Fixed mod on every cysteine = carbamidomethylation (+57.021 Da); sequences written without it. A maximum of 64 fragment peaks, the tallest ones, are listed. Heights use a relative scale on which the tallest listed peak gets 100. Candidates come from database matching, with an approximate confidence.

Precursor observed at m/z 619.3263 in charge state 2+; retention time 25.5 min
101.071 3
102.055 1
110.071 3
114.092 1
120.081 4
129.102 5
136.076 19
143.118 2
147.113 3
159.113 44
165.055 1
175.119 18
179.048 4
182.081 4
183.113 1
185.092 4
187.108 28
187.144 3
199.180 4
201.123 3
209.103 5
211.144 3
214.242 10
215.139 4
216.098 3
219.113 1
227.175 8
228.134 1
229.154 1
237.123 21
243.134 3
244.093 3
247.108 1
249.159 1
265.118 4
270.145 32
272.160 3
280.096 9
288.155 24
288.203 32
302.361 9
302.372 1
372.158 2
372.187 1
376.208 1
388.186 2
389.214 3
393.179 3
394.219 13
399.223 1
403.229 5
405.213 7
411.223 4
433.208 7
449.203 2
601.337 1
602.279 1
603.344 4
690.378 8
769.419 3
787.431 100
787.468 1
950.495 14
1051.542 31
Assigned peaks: 136.076 Y immonium | 159.113 a2 | 175.119 y1 | 183.113 VT-H2O internal | 185.092 PS internal | 187.108 b2 | 187.144 TL-CO internal | 201.123 VT internal | 215.139 TL internal | 237.123 TY-CO internal | 247.108 TY-H2O internal | 265.118 TY internal | 270.145 b3-H2O | 288.155 b3 | 372.187 y3-NH3 | 389.214 y3 | 394.219 y7^2+ | 399.223 PSTL internal | 433.208 b4-H2O | 449.203 TYPS internal | 603.344 y5 | 690.378 y6 | 769.419 y7-H2O | 787.431 y7 | 950.495 y8 | 1051.542 y9
Best hit: SVTYPSTLVDR
Confidence: confident, 99%
Modified residues: none
Molecular formula: C54H88N14O19
Bond coverage: 7 of 10
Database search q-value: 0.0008

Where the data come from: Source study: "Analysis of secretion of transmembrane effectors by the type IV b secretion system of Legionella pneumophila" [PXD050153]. The sample analysed here came from Legionella pneumophila. Digestion: trypsin. MS instrument: Q Exactive | fragmentation: HCD.